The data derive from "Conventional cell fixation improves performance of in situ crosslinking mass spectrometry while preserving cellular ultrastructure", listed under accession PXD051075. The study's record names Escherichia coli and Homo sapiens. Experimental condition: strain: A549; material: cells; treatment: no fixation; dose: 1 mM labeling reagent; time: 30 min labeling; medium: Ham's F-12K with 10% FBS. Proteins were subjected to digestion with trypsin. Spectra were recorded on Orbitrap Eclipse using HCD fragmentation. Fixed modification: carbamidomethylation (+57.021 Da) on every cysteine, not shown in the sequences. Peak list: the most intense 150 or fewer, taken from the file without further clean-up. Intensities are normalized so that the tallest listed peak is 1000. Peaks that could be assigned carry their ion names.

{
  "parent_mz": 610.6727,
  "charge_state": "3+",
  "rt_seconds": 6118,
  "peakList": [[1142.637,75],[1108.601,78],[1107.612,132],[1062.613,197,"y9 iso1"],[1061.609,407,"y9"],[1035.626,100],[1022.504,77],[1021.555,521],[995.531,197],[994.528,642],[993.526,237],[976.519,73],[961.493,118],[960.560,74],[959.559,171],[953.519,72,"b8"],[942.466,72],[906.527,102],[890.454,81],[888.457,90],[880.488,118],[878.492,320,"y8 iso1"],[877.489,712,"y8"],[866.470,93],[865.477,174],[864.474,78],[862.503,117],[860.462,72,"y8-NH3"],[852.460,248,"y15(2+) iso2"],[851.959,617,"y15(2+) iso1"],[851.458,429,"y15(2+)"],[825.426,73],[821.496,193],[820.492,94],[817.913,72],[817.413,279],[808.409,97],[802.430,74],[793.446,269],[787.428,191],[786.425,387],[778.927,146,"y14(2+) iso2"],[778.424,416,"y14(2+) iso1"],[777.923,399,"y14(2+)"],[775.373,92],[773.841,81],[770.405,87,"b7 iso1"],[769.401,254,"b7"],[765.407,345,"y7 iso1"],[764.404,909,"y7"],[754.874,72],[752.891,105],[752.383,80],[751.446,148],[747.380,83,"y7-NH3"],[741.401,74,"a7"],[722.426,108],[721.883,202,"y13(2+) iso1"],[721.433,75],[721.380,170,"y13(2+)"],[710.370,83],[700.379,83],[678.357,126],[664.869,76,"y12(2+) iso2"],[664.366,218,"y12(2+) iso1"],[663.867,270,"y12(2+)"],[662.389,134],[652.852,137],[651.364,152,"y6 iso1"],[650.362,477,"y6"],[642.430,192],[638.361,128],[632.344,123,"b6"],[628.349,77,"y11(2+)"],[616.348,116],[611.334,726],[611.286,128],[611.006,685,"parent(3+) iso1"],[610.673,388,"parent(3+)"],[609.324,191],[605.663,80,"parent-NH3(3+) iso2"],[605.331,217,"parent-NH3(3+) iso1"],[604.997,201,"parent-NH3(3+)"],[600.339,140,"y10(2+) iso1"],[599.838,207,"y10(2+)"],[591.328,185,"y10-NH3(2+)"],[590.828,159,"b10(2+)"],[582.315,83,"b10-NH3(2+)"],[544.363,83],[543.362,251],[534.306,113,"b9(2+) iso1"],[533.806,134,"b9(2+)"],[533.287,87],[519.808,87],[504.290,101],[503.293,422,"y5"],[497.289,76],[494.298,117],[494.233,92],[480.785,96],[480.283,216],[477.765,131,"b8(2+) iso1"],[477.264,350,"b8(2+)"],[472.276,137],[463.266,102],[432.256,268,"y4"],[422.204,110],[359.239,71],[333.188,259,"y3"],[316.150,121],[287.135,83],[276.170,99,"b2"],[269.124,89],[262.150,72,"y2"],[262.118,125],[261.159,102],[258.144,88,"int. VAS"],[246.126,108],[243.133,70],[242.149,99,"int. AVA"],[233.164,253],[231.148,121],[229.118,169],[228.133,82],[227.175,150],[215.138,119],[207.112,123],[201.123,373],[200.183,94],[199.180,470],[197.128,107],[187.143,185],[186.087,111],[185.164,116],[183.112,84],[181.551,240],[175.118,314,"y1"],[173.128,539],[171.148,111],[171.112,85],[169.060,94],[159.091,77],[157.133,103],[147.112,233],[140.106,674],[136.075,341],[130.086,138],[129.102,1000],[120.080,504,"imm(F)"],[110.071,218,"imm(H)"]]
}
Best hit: KFLDAGHK[+56.0262]LNFAVASR
Reliability: probable
PTMs: propionylation on K8
Formula: C84H132N24O22
Calculated mass: 1828.9948 Da
Precursor error: +0.8 ppm
Backbone bonds with an ion: 15 of 15
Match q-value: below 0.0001
Taxon: Homo sapiens
Measured neutral mass: 1828.996 Da
Stretches of unproven order: none